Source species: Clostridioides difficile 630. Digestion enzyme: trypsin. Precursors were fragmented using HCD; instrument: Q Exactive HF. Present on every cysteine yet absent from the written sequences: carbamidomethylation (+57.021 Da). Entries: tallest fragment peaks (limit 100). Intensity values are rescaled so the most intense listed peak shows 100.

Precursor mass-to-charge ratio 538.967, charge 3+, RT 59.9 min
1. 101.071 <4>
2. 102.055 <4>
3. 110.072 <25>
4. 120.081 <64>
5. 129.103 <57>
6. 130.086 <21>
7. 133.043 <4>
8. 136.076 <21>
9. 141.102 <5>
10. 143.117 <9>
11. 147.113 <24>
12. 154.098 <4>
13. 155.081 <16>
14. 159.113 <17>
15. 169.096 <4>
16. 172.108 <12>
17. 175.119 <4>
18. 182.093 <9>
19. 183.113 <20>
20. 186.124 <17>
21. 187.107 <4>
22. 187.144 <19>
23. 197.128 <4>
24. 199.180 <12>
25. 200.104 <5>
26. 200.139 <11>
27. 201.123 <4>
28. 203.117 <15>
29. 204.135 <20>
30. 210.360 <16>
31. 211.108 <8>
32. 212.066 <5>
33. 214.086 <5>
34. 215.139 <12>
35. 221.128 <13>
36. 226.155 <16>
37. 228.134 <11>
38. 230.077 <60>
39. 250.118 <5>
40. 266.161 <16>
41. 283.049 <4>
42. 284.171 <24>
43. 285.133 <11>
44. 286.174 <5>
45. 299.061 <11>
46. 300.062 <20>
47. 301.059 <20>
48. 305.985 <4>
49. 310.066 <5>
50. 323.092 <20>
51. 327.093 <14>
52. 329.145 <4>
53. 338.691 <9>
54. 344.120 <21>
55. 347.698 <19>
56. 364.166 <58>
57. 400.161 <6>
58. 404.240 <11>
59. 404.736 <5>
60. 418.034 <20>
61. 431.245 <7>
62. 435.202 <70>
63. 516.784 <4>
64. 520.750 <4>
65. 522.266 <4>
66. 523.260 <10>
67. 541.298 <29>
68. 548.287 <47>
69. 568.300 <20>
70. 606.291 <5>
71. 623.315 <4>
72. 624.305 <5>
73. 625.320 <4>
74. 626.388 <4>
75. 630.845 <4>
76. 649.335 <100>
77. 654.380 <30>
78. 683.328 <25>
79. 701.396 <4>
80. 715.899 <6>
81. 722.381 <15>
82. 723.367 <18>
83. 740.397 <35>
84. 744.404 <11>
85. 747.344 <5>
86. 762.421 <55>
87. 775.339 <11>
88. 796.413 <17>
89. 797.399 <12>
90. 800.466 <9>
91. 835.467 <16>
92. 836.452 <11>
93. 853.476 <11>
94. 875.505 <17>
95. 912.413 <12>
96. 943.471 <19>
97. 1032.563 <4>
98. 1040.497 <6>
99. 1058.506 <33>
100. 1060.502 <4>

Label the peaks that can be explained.
y1 +K 147.113 | y2 +G 204.135 | y3 +C 364.166 | y4 +A 435.202 | y5 +L 548.287 | y6 +T 649.335 | y7 +L 762.421 | y8 +I 875.505 | b2 +QA 200.104 | b7 740.397 | b8 +I 853.476 | y1-H2O 129.103 | y1-NH3 130.086 | y2-H2O 186.124 | y2-NH3 187.107 | y7-H2O 744.404 | b2-H2O 182.093 | b5-H2O 522.266 | b6-H2O 623.315 | b6-NH3 624.305 | b7-H2O 722.381 | b7-NH3 723.367 | b8-H2O 835.467 | b8-NH3 836.452 | a1 101.071 | a2 172.108 | internal-PKDTV 541.298 | internal-PKDTVI 654.380 | immonium C(cam) 133.043

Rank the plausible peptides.
QAPKDTVILTLACGK
Reliability: near certain
Probably co-isolated: INDNVDFLDHFHK, charge 3, m/z 538.60; its peaks: b2 228.134 | y2 284.171 | y3 431.245 | y4 568.300 | y5 683.328 | y6 796.413 | y8 1058.506